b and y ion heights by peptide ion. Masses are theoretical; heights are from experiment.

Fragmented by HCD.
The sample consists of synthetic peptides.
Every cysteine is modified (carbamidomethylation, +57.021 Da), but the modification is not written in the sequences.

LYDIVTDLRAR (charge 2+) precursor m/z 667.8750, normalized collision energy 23
```text
[175.119:180] y1
[246.156:40] y2
[277.155:50] b2
[392.182:300] b3
[415.746:40] y7²⁺
[472.288:999] y8²⁺
[505.266:140] b4
[515.341:879] y4
[529.801:210] y9²⁺
[604.334:150] b5
[611.333:70] y10²⁺
[731.416:160] y6
[820.409:390] b7
[830.484:130] y7
[1160.631:50] b10
```

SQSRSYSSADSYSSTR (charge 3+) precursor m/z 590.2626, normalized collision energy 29
```text
[175.119:60] y1
[216.098:200] b2
[307.151:50] y5²⁺
[363.199:200] y3
[398.683:70] b7²⁺
[442.199:70] b8²⁺
[450.231:999] y4
[477.717:60] b9²⁺
[535.231:140] b10²⁺
[578.747:60] b11²⁺
[613.294:579] y5
[700.326:589] y6
[709.326:190] b6
[777.345:290] y14²⁺
[796.358:180] b7
[815.353:599] y7
[883.390:190] b8
[886.390:150] y8
[954.428:120] b9
[973.422:90] y9
[1069.454:150] b10
[1156.487:110] b11
```

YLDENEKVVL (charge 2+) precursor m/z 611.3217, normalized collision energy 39
```text
[132.102:999] y1
[231.170:705] y2
[277.155:911] b2
[330.239:118] y3
[392.182:646] b3
[458.334:382] y4
[521.224:235] b4
[587.376:118] y5
[635.267:206] b5
[764.310:588] b6
[892.405:294] b7
[945.489:147] y8
[991.473:705] b8
```

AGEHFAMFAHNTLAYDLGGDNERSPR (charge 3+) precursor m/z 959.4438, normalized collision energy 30
```text
[175.119:69] y1
[258.156:34] y4²⁺
[272.172:34] y2
[379.699:276] y6²⁺
[395.167:344] b4
[542.236:344] b5
[550.776:482] y10²⁺
[613.273:241] b6
[744.313:207] b7
[758.390:138] y6
[832.405:69] y15²⁺
[889.427:207] y16²⁺
[891.382:103] b8
[945.436:69] b17²⁺
[957.956:344] y17²⁺
[962.419:103] b9
[993.475:448] y18²⁺
[1067.009:448] y19²⁺
[1099.478:34] b10
[1100.544:138] y10
[1132.529:586] y20²⁺
[1168.048:999] y21²⁺
[1241.582:551] y22²⁺
```

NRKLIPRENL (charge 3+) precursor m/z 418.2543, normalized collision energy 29
```text
[132.102:40] y1
[256.669:100] b4²⁺
[271.151:20] b2
[313.211:140] b5²⁺
[314.674:80] y5²⁺
[399.246:120] b3
[504.309:20] b8²⁺
[512.330:250] b4
[531.289:30] y4
[561.331:310] b9²⁺
[625.414:80] b5
[628.341:999] y5
[741.425:40] y6
```